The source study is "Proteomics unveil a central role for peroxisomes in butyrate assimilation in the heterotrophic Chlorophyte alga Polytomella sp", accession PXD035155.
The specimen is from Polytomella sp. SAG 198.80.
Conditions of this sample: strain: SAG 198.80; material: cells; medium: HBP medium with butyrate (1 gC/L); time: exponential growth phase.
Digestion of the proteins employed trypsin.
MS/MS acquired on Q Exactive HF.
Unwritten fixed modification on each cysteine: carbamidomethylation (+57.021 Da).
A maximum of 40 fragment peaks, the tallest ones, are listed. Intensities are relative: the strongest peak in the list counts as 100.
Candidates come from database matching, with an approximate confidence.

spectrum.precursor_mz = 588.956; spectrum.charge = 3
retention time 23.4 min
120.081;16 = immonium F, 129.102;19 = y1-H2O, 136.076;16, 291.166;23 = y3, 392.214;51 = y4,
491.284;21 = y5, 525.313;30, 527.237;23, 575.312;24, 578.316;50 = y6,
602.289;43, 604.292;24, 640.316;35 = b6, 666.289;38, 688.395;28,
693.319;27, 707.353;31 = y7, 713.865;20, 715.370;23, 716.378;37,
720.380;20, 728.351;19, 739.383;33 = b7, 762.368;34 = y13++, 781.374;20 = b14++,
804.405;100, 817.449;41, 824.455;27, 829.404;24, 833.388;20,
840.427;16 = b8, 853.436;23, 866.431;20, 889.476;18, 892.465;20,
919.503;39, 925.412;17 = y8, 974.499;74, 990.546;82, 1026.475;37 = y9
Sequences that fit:
- LGANHFVTW(diox)ESVTSGK (confidence 90%)
Mods: dioxidation on W9
Chemical formula: C78H117N21O26
Monoisotopic mass: 1763.8479 Da
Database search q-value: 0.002
Precursor neutral mass: 1763.846 Da
Order taken from the database: L1-A3, N4-F6, G15-K16